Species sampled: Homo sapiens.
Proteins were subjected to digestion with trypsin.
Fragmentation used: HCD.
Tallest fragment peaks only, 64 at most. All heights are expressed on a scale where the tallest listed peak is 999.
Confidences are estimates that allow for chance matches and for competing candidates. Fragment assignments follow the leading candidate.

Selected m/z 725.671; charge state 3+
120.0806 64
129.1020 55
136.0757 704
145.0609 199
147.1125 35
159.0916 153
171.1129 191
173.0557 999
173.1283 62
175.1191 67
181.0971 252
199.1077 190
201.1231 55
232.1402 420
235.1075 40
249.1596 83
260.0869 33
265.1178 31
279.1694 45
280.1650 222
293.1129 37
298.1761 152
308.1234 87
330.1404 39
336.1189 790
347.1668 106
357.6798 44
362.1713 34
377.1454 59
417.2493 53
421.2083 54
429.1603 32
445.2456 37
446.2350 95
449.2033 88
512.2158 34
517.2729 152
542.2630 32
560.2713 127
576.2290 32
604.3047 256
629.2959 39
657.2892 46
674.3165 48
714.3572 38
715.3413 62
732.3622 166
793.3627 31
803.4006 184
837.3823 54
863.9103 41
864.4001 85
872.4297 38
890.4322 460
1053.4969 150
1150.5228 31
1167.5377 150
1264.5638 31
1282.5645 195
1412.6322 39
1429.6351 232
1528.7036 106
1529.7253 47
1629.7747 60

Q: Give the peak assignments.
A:
175.1191  y1
232.1402  y2
347.1668  y3
446.2350  y4
517.2729  y5
604.3047  y6
732.3622  y7
803.4006  y8
890.4322  y9
1053.4969  y10
1167.5377  y11
1282.5645  y12
1429.6351  y13
1528.7036  y14
863.9103  y16++
173.0557  b1
336.1189  b2
449.2033  b3
330.1404  y3-NH3
714.3572  y7-H2O
715.3413  y7-NH3
357.6798  y7-H2O++
872.4297  y9-H2O
1150.5228  y11-NH3
1264.5638  y12-H2O
629.2959  b5-H2O
145.0609  a1
308.1234  a2
421.2083  a3
171.1129  int(AV)
173.1283  int(TV-CO)
181.0971  int(PT-H2O)
199.1077  int(PT)
201.1231  int(TV)
280.1650  int(PTV-H2O)
298.1761  int(PTV)
362.1713  int(VFD)
377.1454  int(FDN)
445.2456  int(PTVF)
560.2713  int(PTVFD)
674.3165  int(PTVFDN)
120.0806  imm F
136.0757  imm Y

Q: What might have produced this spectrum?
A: [Carbamyl]-EYIPTVFDNYSAQSAVDGR
Certainty: secure